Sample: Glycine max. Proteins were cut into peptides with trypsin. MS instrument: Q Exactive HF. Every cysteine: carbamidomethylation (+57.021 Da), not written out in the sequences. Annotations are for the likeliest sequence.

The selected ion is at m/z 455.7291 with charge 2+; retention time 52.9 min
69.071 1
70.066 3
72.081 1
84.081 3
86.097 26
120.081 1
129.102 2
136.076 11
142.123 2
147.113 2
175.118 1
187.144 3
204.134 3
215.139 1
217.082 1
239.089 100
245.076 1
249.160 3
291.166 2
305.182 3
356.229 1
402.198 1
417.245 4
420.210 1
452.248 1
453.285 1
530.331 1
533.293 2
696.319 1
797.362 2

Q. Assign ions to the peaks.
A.
| m/z | ion |
|---|---|
| 147.11 | y1 +K |
| 204.13 | y2 +G |
| 305.18 | y3 +T |
| 452.25 | y4 +F |
| 696.32 | y6 +DE |
| 797.36 | y7 +T |
| 215.14 | b2 +IT |
| 129.10 | y1-H2O |
| 187.14 | a2 |
| 84.08 | K-NH3 immonium |
| 86.10 | L/I immonium |
| 120.08 | F immonium |

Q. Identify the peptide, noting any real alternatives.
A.
#1 ITDEFTGK (99%)

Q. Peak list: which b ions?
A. b2.

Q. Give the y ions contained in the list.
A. y1, y2, y3, y4, y6 and y7.

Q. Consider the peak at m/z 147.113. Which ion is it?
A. m/z 147.113 is labelled y1, which refers to the last residue (K), charge 1+.